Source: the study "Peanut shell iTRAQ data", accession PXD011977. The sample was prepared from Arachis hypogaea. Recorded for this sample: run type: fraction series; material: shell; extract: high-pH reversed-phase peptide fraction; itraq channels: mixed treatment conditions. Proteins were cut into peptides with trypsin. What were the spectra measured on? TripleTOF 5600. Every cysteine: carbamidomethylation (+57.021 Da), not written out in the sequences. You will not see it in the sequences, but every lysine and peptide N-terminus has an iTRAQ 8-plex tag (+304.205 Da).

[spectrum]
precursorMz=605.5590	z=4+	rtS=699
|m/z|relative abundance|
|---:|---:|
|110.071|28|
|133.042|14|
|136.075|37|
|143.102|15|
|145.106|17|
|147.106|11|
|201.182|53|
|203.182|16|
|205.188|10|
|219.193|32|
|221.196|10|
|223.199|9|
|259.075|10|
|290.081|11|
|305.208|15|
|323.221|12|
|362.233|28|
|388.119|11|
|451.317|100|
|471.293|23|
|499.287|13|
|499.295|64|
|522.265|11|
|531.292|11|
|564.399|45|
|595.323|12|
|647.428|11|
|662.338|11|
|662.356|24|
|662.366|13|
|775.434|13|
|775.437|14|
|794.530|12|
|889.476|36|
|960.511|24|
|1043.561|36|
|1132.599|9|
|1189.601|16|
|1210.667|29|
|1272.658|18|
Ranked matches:
  GHYLNATAGTCEEM(ox)IK (confident, 99%)
Elemental formula: C89[13C]14H167N27[15N]2O33S2
Calculated mass: 2418.2133 Da
Error: -2.6 ppm
Explained intensity: 60%
Bond coverage: 11 of 15
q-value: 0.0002
Precursor neutral mass: 2418.207 Da
Residues whose order the peaks leave open: T10-M14
Interpreted peaks:
110.07 → H immonium
133.04 → C(cam) immonium
136.08 → Y immonium
290.08 → int. CE
362.23 → b1
451.32 → y1
471.29 → a2
499.30 → b2
531.29 → b7^2
564.40 → y2
595.32 → b9^2
662.36 → b3
775.44 → b4
889.48 → b5
960.51 → b6
1043.56 → b7-H2O
1132.60 → b8
1272.66 → b10-H2O